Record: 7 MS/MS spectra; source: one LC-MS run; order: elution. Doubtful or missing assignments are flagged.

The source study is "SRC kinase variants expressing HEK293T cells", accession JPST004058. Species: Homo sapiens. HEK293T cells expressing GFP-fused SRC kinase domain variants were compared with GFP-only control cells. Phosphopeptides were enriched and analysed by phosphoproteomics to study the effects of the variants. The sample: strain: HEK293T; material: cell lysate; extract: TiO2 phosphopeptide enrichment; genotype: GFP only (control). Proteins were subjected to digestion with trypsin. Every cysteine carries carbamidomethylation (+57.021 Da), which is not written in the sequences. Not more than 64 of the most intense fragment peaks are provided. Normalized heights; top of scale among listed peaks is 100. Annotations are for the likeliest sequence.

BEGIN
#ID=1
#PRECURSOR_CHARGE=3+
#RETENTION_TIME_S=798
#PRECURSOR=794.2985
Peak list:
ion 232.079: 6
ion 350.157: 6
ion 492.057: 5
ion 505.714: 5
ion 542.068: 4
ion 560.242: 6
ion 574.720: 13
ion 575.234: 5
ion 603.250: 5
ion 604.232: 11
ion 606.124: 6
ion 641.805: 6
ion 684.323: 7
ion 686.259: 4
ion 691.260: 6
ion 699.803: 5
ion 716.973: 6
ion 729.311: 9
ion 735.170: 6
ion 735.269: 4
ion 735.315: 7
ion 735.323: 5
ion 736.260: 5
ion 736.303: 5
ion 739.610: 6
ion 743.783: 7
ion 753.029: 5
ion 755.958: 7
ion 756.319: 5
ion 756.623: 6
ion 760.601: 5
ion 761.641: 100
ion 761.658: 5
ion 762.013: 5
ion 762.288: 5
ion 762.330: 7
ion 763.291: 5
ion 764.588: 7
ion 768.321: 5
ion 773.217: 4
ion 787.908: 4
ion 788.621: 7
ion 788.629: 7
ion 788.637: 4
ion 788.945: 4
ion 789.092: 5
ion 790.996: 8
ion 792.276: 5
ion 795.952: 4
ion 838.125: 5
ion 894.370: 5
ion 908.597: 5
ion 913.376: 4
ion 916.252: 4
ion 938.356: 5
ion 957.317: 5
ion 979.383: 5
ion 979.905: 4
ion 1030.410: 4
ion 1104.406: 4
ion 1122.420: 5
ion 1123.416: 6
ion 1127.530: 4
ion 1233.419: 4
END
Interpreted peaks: y9^2 (574.720), y13^2 (792.276), y20^2 (1122.420), y12-H3PO4^2 (686.259), y18-H3PO4^2 (979.383), b9-H2O (894.370), p-H3PO4^3 (761.641), p-NH3^3 (788.621)
Candidate: HSTPSNSSNPS(ph)GPPS(ph)PNS(ph)PHR
How sure: 45%
Could also be: HSTPS(ph)NSSNPSGPPS(ph)PNS(ph)PHR - 10%; HSTPSNS(ph)SNPSGPPS(ph)PNS(ph)PHR - 5%; HSTPSNSS(ph)NPSGPPS(ph)PNS(ph)PHR - 5%; anything else - 35%

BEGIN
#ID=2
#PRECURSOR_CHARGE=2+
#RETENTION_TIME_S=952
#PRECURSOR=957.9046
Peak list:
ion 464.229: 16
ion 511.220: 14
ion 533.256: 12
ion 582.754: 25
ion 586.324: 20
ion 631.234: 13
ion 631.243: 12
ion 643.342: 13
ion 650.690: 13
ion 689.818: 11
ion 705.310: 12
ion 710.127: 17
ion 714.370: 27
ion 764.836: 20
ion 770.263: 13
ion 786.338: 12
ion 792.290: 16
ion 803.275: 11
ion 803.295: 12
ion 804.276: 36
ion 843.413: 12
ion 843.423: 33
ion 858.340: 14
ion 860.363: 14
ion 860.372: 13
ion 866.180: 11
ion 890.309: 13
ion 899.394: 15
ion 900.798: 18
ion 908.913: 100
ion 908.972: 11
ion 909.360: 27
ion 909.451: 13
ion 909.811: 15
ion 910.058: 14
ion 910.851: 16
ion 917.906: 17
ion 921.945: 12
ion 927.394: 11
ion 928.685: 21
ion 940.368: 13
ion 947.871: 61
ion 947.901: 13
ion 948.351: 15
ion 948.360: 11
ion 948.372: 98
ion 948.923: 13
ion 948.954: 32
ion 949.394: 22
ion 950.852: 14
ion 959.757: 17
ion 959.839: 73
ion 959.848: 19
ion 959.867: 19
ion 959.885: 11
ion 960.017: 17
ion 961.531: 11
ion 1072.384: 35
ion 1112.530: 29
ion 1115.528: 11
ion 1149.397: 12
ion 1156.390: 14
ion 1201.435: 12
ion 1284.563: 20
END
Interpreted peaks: y4 (464.229), y5 +S(ph) (631.234), y7 +GD (803.275), y10 +PGD (1072.384), y11 +E (1201.435), y17^2 (858.340), b6 (586.324), b7 +G (643.342), b8 +A (714.370), b9 +E (843.423), b12 +PGD (1112.530), b14 +GD (1284.563), y5-H3PO4 (533.256), y7-H3PO4 (705.310), p-H3PO4^2 (908.913), p-NH3^2 (949.394)
Candidate: KAGLESGAEPGDGDS(ph)DTTK
How sure: 55%
Could also be: KAGLESGAEPGDGDSDT(ph)TK - 20%; KAGLESGAEPGDGDSDTT(ph)K - 5%; anything else - 20%

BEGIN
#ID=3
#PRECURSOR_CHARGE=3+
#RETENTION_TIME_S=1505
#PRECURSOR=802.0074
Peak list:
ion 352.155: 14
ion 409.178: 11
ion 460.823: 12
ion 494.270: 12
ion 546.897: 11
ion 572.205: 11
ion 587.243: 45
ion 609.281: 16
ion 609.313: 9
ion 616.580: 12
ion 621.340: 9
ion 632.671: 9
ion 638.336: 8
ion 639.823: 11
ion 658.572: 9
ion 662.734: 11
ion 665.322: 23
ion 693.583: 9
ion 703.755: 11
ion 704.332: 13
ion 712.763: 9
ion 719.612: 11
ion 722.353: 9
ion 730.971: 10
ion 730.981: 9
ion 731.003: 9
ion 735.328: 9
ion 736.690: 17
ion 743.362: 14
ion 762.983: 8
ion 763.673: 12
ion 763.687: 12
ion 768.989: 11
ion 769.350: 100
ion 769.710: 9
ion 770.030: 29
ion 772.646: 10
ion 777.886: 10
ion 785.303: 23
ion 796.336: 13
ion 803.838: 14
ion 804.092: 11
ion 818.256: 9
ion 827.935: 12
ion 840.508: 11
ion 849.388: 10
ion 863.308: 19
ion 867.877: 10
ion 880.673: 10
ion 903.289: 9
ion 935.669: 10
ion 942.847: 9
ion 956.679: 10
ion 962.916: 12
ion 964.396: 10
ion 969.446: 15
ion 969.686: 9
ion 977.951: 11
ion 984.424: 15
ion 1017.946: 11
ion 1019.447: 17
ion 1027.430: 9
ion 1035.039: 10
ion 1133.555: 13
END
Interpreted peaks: y5 (609.281), y7 +SS(ph) (863.308), y10^2 +PGR (587.243), y13^2 +TQS(ph) (785.303), y16^2 +EII (962.916), y20^3 (768.989), b3 +VDH (352.155), b4 +G (409.178), b7 +AEI (722.353), y18-H3PO4^2 (977.951), b7-H2O (704.332), b11-H3PO4 (1133.555), b16-H3PO4^2 (849.388), b19-H3PO4^2 (1017.946), p-H3PO4^3 (769.350), p-NH3^3 (796.336)
Candidate: VDHGAEIITQS(ph)PGRSS(ph)VAS(ph)PR
How sure: 45%
Could also be: VDHGAEIITQS(ph)PGRS(ph)SVAS(ph)PR - 30%; anything else - 25%

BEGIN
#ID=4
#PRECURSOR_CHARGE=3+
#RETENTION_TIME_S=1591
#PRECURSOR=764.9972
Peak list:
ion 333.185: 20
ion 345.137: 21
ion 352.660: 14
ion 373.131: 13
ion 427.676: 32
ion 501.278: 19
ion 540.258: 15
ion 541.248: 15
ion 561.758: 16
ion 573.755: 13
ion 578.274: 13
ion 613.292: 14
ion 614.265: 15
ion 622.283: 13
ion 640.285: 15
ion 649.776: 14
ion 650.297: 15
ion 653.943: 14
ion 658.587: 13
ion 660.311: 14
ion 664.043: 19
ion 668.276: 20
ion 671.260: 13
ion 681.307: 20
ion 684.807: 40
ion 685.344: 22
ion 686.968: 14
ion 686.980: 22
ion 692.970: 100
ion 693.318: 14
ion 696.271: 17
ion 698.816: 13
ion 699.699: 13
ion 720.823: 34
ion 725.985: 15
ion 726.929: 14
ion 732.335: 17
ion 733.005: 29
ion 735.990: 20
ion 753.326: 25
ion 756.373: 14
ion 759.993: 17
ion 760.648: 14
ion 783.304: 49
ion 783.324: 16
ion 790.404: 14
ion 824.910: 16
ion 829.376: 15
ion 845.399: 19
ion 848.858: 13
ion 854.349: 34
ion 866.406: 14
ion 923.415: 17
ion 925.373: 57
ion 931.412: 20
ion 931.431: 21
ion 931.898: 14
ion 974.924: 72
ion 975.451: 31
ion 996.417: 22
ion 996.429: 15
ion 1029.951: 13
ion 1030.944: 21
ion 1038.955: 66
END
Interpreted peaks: y3 +GTR (333.185), y5 +PA (501.278), y6 +S(ph) (668.276), y7 +D (783.304), y8 +A (854.349), y8^2 (427.676), y9 +A (925.373), y10 +A (996.417), y17^2 (845.399), y19^2 +N(deam)G (931.412), y20^2 +S (974.924), y21^2 +Q (1038.955), y21^3 (692.970), y22^3 +E (735.990), b3 +SEQ (345.137), b14^2 (684.807), y8-H3PO4 (756.373), y13-H3PO4^2 (578.274), y18-H3PO4^2 (824.910), y21-H2O^2 (1029.951), b13-H2O^2 (640.285), b20-H3PO4^2 (931.898), p-H3PO4^3 (732.335)
Candidate: SEQSN(deam)GSVLHDAAAAADS(ph)PAGTR
How sure: 90%
Could also be: none found
Formula: C88H142N29O41P; Calculated mass: 2291.9656 Da; Cleavages seen: 12 of 22; Residues the ladder does not order: N5-G6, S7-A13, P19-A20, G21-R23

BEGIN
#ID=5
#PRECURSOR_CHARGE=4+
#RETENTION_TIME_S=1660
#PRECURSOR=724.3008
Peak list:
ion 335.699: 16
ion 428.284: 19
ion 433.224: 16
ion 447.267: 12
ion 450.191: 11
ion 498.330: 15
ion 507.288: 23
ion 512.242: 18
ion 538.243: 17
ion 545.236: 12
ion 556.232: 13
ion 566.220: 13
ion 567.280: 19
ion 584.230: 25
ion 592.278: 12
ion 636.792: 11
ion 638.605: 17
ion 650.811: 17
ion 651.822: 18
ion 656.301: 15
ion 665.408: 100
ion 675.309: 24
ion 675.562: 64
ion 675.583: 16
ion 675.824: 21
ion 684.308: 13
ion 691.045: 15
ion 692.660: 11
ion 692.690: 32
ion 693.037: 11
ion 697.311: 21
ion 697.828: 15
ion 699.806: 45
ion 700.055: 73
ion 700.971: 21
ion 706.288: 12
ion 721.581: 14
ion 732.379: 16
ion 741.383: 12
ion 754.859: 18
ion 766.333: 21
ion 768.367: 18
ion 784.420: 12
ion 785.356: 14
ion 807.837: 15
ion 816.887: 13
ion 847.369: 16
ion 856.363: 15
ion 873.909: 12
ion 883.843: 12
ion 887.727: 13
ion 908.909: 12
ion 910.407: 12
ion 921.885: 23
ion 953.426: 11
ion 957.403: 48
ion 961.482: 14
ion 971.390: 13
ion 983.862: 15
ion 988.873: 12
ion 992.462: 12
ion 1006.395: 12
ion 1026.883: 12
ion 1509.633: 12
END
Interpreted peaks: y15^2 (883.843), y18^2 +ASS (1006.395), b5 (584.230), b6 +I (697.311), y7-H3PO4 (732.379), y8-H3PO4^2 (450.191), y17-H3PO4^2 (921.885), y18-H3PO4^2 (957.403), b5-H2O (566.220), b7-H2O (766.333), b10-H2O^2 (512.242), b15-H2O^2 (807.837), b16-H2O^2 (856.363), a5 (556.232), p-H3PO4^4 (699.806), p-H3PO4^4 13C (700.055)
Candidate: HTEDTISVASSLHSS(ph)PPAS(ph)PQGS(ph)PHK
How sure: 30%
Could also be: HTEDTISVAS(ph)SLHSSPPAS(ph)PQGS(ph)PHK - 15%; HTEDTISVASSLHS(ph)SPPAS(ph)PQGS(ph)PHK - 15%; HTEDTISVAS(ph)SLHSS(ph)PPASPQGS(ph)PHK - 10%; anything else - 30%

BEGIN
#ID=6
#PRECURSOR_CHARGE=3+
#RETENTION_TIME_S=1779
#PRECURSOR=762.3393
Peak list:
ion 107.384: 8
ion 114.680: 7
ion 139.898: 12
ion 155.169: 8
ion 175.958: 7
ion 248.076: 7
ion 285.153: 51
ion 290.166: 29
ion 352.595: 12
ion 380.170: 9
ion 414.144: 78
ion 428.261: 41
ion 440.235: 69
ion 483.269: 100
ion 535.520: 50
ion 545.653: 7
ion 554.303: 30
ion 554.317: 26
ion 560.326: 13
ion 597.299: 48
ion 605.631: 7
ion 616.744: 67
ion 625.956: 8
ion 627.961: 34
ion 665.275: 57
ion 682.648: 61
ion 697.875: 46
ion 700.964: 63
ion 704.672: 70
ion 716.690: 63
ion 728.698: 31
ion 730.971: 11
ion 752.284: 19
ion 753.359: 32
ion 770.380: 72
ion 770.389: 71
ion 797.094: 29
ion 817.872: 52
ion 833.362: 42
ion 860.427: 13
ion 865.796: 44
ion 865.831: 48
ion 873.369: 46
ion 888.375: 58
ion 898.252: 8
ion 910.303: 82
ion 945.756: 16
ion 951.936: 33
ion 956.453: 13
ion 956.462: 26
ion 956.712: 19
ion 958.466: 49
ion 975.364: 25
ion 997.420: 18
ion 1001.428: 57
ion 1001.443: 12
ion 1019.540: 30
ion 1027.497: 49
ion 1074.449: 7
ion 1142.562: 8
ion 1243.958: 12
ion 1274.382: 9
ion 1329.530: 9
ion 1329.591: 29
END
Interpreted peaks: y5 (483.269), y6 +A (554.303), y8 +SE (770.380), y9 +W (956.462), y10 +A (1027.497), y18^2 (888.375), b4 (285.153), b8 (597.299), b16 (1329.530), y8-NH3 (753.359), y21-H3PO4^2 (951.936), b11-H3PO4 (860.427), b12-H2O (997.420)
Candidate: AAAAPGASPS(ph)PGGDAAWSEAGPGPR
How sure: 85%
Could also be: anything else - 15%
Formula: C94H142N29O36P; Calculated mass: 2283.9910 Da; Cleavages seen: 8 of 24; Residues the ladder does not order: P5-A7, P9-A15, S18-E19, G21-R25

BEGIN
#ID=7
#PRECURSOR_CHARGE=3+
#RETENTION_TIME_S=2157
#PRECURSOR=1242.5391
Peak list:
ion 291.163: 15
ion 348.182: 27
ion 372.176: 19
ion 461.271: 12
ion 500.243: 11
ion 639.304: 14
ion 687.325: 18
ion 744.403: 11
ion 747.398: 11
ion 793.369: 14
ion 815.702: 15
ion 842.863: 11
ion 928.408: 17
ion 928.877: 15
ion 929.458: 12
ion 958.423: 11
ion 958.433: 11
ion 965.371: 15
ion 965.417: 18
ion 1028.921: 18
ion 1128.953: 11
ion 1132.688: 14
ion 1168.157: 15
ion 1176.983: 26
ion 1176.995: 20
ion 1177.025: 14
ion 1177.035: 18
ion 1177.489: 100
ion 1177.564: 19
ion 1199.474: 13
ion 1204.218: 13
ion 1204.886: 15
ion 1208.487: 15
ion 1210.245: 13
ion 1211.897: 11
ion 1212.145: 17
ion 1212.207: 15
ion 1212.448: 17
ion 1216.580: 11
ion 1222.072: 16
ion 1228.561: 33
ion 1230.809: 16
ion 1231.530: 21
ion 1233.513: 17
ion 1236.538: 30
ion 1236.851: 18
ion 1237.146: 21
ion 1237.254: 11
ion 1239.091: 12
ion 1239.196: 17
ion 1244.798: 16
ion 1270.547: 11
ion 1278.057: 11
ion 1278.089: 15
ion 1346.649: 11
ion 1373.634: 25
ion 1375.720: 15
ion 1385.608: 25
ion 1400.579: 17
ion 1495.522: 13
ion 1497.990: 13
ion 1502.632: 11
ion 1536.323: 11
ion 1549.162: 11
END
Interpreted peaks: y3 +SGK (291.163), y4 +G (348.182), y5 +L (461.271), y8 +GPE (744.403), y10 +AN (929.458), y23^2 (1176.995), y24^2 +L (1233.513), y30^2 (1549.162), b3 +IEE (372.176), b4 +Q (500.243), b8 (958.433), b12 (1373.634), y14-H2O (1385.608), y16-H3PO4^2 (793.369), p-H2O^3 (1236.538), p-NH3^3 (1236.851)
Candidate: IEEQELSENTSLPAEEAN(deam)GS(ph)LSEEEANGPELGSGK
How sure: 75%
Could also be: IEEQELSENTSLPAEEANGSLS(ph)EEEANGPELGSGK with an M+1 precursor - 5%; IEEQELSENTSLPAEEANGS(ph)LSEEEAN(deam)GPELGSGK - 5%